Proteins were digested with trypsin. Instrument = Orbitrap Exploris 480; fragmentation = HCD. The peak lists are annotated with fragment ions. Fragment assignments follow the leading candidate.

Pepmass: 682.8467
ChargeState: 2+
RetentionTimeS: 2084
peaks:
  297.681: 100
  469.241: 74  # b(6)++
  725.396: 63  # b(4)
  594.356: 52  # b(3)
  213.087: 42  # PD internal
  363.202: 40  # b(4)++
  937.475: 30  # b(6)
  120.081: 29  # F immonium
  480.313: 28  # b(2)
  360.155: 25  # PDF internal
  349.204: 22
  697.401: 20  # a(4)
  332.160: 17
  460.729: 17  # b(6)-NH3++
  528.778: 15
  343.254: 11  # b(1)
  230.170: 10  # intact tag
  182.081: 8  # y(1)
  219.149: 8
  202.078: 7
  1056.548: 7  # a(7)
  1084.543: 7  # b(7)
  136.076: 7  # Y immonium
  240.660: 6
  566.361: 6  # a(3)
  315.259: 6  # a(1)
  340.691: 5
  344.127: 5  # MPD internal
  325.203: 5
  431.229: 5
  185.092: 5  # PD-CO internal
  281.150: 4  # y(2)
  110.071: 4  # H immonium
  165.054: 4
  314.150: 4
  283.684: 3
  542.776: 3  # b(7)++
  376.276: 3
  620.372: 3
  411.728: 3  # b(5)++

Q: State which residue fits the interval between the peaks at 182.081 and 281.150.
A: The gap is 99.069, which matches valine (V), residue mass 99.068.

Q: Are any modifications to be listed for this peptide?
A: Yes. Modification entry: a TMT 6/10/11-plex tag on the N-terminus.

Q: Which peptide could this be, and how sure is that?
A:
* [TMT6plex]-IHNMPDFVY - 99%

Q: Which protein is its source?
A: Quinol:cytochrome C oxidoreductase (EG352_15735, A0A1Z3W7B9, Chryseobacterium indologenes), residues 336 to 344; number of other genes with the same peptide: 5.